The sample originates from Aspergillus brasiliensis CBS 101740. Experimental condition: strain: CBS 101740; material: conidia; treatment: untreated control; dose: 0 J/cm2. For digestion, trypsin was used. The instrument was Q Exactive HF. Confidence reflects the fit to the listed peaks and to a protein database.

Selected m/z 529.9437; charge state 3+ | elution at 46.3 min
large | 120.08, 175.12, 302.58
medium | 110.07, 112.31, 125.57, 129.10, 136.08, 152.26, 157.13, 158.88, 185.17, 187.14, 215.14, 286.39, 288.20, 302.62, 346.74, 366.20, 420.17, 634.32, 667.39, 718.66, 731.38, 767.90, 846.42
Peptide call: QAADILSSAPAM(ox)QIR, probability 60%
Observed mass: 1586.809 Da
Annotated peaks: y1 = 175.12, y2 = 288.20, y6^2 = 366.20, y6-64 = 667.39, y6 = 731.38